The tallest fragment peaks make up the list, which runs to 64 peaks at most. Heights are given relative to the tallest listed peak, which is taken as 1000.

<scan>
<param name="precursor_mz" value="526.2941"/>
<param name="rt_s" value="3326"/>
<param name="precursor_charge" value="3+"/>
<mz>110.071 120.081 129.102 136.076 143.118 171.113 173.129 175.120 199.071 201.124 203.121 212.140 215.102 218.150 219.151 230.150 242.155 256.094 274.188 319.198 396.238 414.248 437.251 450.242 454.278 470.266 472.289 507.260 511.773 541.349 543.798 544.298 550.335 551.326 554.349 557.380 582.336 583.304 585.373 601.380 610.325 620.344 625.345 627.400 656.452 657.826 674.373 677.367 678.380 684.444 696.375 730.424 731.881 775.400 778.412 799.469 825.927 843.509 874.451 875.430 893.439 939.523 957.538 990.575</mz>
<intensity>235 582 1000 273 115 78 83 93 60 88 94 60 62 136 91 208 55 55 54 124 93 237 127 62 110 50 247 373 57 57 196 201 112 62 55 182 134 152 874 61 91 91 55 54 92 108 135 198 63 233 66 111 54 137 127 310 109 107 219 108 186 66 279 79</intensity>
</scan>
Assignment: RTLTIVDTGIGMTKA
ID confidence: 50%
Not ruled out: RTLTLVDTGIGMTKA (prob. 50%)
Assigned peaks for the first candidate:
201.124 y2-17
218.150 y2
319.198 y3
450.242 y4
454.278 b4-18
470.266 b9-18(2+)
472.289 b4
507.260 y5
544.298 y11-18(2+)
557.380 a5
585.373 b5
620.344 y6
677.367 y7
684.444 b6
778.412 y8
799.469 b7
875.430 y9-18
893.439 y9
939.523 b9-18
957.538 b9

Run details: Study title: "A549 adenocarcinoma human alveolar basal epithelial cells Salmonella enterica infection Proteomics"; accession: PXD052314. Organisms in this study: Escherichia coli and Homo sapiens. Enzyme field: none; sample not digested. Which instrument and fragmentation? Orbitrap Exploris 480 and HCD.